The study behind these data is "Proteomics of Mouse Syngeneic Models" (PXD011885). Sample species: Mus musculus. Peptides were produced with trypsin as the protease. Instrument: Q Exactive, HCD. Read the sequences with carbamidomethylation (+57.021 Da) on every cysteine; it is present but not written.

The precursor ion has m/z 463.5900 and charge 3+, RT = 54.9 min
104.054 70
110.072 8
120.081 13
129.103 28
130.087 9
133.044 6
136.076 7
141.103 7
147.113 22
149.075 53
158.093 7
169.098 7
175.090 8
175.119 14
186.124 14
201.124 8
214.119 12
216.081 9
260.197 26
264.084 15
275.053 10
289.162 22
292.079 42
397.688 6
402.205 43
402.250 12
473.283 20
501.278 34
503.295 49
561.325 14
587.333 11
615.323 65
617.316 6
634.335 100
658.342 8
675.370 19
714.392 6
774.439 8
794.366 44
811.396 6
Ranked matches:
- RSTGVNVNVSDLK	very high, 99%
Modified residues: none; Monoisotopic mass: 1387.7419 Da; Share of listed intensity explained: 30%; Bond coverage: 6 of 12; Taxon: Mus musculus; Precursor neutral mass: 1387.748 Da
Peak labels:
104.054 70 unassigned
110.072 8 unassigned
120.081 13 unassigned
129.103 28 y1-H2O
130.087 9 y1-NH3
133.044 6 unassigned
136.076 7 unassigned
141.103 7 unassigned
147.113 22 y1
149.075 53 unassigned
158.093 7 unassigned
169.098 7 unassigned
175.090 8 unassigned
175.119 14 unassigned
186.124 14 unassigned
201.124 8 unassigned
214.119 12 unassigned
216.081 9 unassigned
260.197 26 y2
264.084 15 unassigned
275.053 10 unassigned
289.162 22 unassigned
292.079 42 unassigned
397.688 6 unassigned
402.205 43 unassigned
402.250 12 unassigned
473.283 20 a5
501.278 34 b5
503.295 49 unassigned
561.325 14 y5
587.333 11 unassigned
615.323 65 b6
617.316 6 unassigned
634.335 100 unassigned
658.342 8 y6-NH3
675.370 19 y6
714.392 6 b7
774.439 8 y7
794.366 44 unassigned
811.396 6 unassigned
Another precursor seems to contribute: MCMTLGGR, 2+, precursor 463.21. Ions: y1 175.119, y3 289.162, b2 292.079, y4 402.250, y5 503.295, y6 634.335, y7 794.366